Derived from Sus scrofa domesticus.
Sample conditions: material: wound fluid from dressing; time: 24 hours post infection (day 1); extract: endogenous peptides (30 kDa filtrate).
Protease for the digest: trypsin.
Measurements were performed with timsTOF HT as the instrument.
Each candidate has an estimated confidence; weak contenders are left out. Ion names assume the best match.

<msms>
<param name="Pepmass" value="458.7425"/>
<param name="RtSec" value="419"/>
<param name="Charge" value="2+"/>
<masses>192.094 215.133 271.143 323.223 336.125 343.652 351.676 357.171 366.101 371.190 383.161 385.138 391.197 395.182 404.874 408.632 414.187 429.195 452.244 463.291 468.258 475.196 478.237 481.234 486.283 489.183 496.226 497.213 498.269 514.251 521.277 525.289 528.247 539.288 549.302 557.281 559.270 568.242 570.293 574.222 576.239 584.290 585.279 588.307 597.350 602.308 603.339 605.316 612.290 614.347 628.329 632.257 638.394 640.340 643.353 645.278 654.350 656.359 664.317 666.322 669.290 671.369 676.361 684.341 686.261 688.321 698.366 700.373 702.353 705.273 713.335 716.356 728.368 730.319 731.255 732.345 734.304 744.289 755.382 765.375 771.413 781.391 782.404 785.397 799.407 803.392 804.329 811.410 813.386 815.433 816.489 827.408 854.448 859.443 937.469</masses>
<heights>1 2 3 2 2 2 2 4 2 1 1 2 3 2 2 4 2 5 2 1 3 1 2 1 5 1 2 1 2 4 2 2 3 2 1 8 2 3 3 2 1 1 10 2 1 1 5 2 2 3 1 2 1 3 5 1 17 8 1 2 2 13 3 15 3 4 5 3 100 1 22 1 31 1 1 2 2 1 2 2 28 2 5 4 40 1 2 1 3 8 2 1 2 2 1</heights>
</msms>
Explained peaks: 588.307: y6, 702.353: y7 +N, 351.676: y7^2, 815.433: y8 +I, 728.368: b7, 799.407: b8 +A, 570.293: y6-H2O, 684.341: y7-H2O, 468.258: b4-NH3, 781.391: b8-H2O, 391.197: b8-H2O^2, 700.373: a7, 771.413: a8
Candidate: TINREGGAV - confident
PTMs: none; Molecular formula: C37H65N13O14; Theoretical neutral mass: 915.4774 Da; Mass error: -7.6 ppm; Explained intensity: 50%; Bond coverage: 5 of 8; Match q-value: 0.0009; Peptide ends: one end was not made by the enzyme